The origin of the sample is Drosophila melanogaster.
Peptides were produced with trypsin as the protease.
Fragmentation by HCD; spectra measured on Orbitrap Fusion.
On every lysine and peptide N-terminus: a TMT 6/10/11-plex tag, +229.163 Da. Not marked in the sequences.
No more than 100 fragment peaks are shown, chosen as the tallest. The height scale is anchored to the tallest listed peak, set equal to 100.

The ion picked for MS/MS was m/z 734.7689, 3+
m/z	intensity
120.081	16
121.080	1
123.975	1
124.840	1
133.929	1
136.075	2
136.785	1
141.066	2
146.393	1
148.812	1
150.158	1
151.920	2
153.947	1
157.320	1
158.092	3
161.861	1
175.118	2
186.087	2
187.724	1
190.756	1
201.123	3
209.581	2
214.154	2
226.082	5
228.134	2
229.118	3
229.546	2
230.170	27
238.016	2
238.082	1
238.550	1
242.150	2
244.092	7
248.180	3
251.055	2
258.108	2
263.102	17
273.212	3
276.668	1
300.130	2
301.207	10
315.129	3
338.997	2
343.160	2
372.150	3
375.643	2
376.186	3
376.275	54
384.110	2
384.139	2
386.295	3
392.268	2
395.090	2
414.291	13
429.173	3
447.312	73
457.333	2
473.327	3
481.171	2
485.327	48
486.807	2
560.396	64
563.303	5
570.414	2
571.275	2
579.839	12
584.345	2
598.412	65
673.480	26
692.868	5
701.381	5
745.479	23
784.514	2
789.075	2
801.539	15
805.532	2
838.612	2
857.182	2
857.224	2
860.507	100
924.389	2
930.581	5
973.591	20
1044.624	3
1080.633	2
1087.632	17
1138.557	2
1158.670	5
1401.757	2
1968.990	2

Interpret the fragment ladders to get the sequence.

From precursor m/z 734.7689 and charge 3+, the neutral mass comes to 2201.285 Da.

y fragments, read from the C-terminus, starting with one water and one proton (19.018):
y1 376.275: +357.257 = K(+229.16)
y2 447.312: +71.037 = A
y3 560.396: +113.084 = L/I
y4 673.480: +113.084 = L/I
y5 801.539: +128.059 = Q
y6 930.581: +129.042 = E
y7 1044.624: +114.043 = N
Subtract the last y ion from the whole peptide (MH+): 1157.67 = an unresolved gap

We read the b series from the N-terminus, starting from a proton (1.007):
b1 301.207: +300.200 = A with the terminal +229.16
b2 414.291: +113.084 = L/I
b3 485.327: +71.036 = A
b4 598.412: +113.085 = L/I
b5 745.479: +147.067 = F
b6 860.507: +115.028 = D
b7 973.591: +113.084 = L/I
b8 1087.632: +114.041 = N
b9 1158.670: +71.038 = A
b11 1401.757: +243.087 = a gap that fits D + Q, or E + N, or G + W (order open)

The matched peptide is ALAIFDLNANEQLLAK, calculated mass 2201.283 Da. These steps cannot tell L from I.

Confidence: firm
What each peak is:
* 376.275 = y(1)
* 447.312 = y(2)
* 560.396 = y(3)
* 673.480 = y(4)
* 801.539 = y(5)
* 930.581 = y(6)
* 1044.624 = y(7)
* 301.207 = b(1)
* 414.291 = b(2)
* 485.327 = b(3)
* 598.412 = b(4)
* 745.479 = b(5)
* 860.507 = b(6)
* 973.591 = b(7)
* 1087.632 = b(8)
* 1158.670 = b(9)
* 1401.757 = b(11)
* 784.514 = y(5)-NH3
* 273.212 = a(1)
* 386.295 = a(2)
* 457.333 = a(3)
* 570.414 = a(4)
* 158.092 = int. NA-CO
* 186.087 = int. NA
* 201.123 = int. DL-CO
* 214.154 = int. QL-CO
* 226.082 = int. NE-H2O
* 228.134 = int. LN
* 229.118 = int. DL
* 242.150 = int. QL
* 244.092 = int. NE
* 258.108 = int. EQ
* 263.102 = int. FD
* 300.130 = int. NAN
* 315.129 = int. ANE
* 343.160 = int. DLN
* 372.150 = int. NEQ
* 376.186 = int. IFD
* 429.173 = int. NANE
* 120.081 = immonium F
* 230.170 = whole tag